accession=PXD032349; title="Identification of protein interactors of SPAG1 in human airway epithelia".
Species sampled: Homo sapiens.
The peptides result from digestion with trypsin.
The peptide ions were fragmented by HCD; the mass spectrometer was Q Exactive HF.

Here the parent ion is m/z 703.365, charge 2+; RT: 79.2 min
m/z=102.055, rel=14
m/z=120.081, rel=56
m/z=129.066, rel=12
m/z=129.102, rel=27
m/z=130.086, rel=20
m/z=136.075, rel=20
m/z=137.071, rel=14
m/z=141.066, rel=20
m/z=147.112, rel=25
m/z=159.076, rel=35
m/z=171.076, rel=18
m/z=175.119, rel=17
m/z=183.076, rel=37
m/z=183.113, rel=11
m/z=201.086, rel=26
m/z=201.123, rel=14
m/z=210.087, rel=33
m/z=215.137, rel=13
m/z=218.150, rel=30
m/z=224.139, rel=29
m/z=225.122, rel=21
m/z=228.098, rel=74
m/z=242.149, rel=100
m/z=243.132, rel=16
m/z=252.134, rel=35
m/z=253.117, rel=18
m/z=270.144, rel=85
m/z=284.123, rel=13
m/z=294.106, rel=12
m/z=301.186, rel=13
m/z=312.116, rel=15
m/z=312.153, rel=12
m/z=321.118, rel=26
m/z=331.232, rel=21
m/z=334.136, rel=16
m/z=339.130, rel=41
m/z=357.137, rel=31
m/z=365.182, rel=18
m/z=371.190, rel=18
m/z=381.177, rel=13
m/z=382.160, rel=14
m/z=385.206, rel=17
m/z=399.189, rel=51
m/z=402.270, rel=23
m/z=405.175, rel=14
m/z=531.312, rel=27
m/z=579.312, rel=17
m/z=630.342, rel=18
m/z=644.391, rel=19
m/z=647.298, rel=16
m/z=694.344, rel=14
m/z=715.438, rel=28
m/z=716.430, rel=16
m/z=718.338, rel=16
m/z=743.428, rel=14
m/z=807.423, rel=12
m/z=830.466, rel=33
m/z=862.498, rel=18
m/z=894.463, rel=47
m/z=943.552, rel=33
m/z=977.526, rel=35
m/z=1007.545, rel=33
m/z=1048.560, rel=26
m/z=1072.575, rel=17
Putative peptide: (+42.01)-NLEISIDTLM(+15.99)AK
Confidence: 40%
Next best: something unlisted, probability 60%
Fragment assignments: {"a2": 242.15, "b2": 270.14, "b3": 399.19, "y8": 894.46, "b2-H2O": 252.13, "y8-CH4SO": 830.47, "y9": 1007.55, "y2": 218.15, "y1-H2O": 129.10, "y1": 147.11, "y1-NH3": 130.09, "y3": 365.18, "y6-CH4SO": 630.34, "a3": 371.19, "b2-NH3": 253.12, "y5": 579.31, "y2-NH3": 201.12, "Imm-E": 102.06, "y6": 694.34, "b3-NH3": 382.16, "y7-CH4SO": 743.43, "b3-H2O": 381.18, "y3-CH4SO": 301.19, "a1": 129.07, "y7": 807.42}